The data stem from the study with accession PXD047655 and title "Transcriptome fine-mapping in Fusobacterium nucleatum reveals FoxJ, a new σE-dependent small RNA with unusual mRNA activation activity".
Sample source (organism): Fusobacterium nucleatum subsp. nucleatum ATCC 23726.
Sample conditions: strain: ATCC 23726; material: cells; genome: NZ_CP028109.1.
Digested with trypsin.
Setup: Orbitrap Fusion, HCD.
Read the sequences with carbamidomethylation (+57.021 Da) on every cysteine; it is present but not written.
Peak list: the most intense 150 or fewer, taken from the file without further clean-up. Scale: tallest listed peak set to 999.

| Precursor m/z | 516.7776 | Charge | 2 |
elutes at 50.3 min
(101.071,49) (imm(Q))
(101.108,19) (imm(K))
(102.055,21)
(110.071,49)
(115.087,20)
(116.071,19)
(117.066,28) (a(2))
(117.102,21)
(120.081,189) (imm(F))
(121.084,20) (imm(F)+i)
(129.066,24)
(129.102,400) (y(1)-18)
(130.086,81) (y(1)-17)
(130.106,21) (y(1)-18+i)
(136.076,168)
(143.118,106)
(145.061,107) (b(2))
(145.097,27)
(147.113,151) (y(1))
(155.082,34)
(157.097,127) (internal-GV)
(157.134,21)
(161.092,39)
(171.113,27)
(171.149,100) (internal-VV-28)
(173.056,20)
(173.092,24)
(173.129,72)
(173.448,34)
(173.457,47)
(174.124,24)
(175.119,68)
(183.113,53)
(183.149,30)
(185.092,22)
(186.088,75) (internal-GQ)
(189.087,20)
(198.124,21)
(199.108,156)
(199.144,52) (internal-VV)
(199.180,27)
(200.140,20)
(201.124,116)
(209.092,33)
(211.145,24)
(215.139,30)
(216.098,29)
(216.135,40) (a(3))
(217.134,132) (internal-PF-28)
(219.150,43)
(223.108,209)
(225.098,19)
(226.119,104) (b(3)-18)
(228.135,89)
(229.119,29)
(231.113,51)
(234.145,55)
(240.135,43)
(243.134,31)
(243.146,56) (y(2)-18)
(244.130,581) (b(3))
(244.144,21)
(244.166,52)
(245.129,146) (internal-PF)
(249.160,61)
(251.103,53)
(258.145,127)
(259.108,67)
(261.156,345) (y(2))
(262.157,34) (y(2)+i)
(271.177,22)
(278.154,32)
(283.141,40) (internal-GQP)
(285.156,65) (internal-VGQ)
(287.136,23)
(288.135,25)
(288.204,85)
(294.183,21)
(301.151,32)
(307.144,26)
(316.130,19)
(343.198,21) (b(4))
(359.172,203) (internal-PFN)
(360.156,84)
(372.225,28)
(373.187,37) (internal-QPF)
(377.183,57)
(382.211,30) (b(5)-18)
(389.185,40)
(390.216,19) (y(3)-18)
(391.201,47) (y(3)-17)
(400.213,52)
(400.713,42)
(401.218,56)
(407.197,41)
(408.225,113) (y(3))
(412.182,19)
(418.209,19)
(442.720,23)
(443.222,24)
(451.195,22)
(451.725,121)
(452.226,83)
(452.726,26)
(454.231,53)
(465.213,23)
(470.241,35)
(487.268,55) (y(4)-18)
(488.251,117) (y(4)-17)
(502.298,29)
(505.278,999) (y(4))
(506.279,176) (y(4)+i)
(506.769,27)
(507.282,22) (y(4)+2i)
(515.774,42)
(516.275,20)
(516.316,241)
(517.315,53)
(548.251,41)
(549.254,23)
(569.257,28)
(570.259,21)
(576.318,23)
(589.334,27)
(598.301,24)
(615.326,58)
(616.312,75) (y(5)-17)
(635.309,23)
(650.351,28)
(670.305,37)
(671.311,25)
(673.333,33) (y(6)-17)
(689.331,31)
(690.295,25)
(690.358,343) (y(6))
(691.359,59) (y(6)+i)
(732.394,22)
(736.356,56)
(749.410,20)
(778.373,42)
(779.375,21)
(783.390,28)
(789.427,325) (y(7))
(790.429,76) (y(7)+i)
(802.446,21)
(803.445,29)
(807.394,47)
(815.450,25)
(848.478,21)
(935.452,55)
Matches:
1. SGVVGQPFNK (99%)
Modified residues: none
Elemental formula: C46H73N13O14
Calculated monoisotopic mass: 1031.5400 Da
Mass error: +0.6 ppm
Explained intensity: 55%
Source protein: Major outer membrane protein (HMPREF0397_1003, D5RCR8)
Residues: 205-214
Organism: Fusobacterium nucleatum
Termini: one end was not made by the enzyme